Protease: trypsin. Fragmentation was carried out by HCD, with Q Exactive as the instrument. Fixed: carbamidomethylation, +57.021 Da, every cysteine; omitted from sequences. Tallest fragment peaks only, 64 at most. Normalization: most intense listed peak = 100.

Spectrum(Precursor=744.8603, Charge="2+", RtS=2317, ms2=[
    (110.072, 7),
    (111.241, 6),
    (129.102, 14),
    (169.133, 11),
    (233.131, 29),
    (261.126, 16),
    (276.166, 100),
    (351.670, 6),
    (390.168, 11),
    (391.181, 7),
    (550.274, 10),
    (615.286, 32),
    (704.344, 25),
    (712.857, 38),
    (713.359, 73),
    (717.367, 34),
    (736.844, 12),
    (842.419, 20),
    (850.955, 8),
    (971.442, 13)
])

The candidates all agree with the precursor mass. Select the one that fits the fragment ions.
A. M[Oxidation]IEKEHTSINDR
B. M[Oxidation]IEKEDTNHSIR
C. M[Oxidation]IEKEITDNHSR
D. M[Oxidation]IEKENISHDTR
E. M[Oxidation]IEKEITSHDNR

M[Oxidation]IEKENISHDTR, labeled D. The counts of b and y ions that match are 5 for A, 5 for B, 5 for C, 7 for D and 5 for E.

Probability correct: 99%
Peak assignments:
ion	m/z
imm(H)	110.072
a2	233.131
b2	261.126
y2	276.166
b3	390.168
y9^2	550.274
y5	615.286
parent-CH4SO^2	712.857
y7	842.419
y8	971.442